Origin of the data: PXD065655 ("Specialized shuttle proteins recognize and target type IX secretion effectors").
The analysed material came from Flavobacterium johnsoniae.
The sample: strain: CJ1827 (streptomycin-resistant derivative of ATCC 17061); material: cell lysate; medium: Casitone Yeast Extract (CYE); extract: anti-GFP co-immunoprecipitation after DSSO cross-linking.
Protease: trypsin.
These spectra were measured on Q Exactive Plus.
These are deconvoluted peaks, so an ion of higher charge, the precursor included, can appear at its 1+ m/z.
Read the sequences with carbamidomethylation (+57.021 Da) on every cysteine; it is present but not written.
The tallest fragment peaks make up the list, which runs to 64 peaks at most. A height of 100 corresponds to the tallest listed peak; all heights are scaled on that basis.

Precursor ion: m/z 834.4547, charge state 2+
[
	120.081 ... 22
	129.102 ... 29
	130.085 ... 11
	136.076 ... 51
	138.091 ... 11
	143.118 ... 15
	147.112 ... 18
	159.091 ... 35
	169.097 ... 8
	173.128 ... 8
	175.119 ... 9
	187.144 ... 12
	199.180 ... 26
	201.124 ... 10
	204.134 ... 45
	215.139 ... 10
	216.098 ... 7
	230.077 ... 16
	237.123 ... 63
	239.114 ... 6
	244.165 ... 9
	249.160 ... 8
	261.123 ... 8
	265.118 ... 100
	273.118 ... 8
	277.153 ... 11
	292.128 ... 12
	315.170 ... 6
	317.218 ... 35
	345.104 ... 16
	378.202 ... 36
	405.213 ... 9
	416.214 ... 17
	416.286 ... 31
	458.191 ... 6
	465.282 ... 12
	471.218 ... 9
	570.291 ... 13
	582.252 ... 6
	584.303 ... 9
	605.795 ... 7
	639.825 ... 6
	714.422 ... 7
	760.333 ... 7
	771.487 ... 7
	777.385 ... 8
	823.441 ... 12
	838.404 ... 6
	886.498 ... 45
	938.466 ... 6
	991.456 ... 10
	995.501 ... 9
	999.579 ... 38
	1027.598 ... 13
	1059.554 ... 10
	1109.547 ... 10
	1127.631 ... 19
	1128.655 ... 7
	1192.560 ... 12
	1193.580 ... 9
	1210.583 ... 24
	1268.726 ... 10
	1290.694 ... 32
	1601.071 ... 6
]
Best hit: TYLYQIDQNIVIGK [very strong]
PTMs: none; Elemental formula: C77H122N18O23; Error: +1.1 ppm; Bond coverage: 9 of 13; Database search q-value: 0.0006; Neutral mass: 1666.895 Da
Fragment ions:
129.102: y1-18
130.085: y1-17
136.076: imm Y
147.112: y1
204.134: y2
237.123: a2
249.160: internal-YL-28
265.118: b2
277.153: internal-YL
292.128: internal-YQ
317.218: y3
378.202: b3
405.213: internal-LYQ
416.286: y4
471.218: internal-IDQN
886.498: y8
999.579: y9
1127.631: y10
1290.694: y11